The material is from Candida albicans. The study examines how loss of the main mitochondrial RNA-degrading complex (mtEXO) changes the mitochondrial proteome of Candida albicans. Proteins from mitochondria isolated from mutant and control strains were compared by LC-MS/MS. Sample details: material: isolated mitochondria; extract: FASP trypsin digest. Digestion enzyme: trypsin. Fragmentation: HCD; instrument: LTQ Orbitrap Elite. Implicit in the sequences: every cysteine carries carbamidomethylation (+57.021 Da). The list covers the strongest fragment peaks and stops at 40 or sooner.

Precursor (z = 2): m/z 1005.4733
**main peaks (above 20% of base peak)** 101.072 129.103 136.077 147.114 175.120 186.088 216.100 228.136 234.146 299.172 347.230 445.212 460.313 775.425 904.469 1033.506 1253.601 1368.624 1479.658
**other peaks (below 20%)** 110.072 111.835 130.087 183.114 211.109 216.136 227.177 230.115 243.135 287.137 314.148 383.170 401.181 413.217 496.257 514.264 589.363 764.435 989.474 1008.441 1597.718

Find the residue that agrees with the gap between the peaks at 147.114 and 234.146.
A gap of 87.032 fits serine (S), residue mass 87.032.

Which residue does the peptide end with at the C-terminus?
That is lysine (K).

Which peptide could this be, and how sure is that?
#1 INANTQN[Deamidated]GYEEADELISK, probability 0.99

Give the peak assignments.
228.136 -> b2; 234.146 -> y2; 1368.624 -> y12; 136.077 -> Imm-Y; 129.103 -> y1-H2O; 347.230 -> y3; 147.114 -> y1; 299.172 -> b3; 186.088 -> NA internal; 1253.601 -> y11; 1033.506 -> y9; 1479.658 -> y13-NH3; 904.469 -> y8; 460.313 -> y4; 775.425 -> y7; 216.100 -> NT internal; 101.072 -> Imm-Q; 514.264 -> b5; 589.363 -> y5; 216.136 -> y2-H2O; 413.217 -> b4; 130.087 -> y1-NH3; 1597.718 -> y14; 496.257 -> b5-H2O; 227.177 -> LI internal; 211.109 -> b2-NH3; 287.137 -> ANT internal; 230.115 -> TQ internal; 401.181 -> NANT internal; 243.135 -> EL internal

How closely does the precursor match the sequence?
The m/z calculates to 1005.4685, so the error is +4.7 ppm.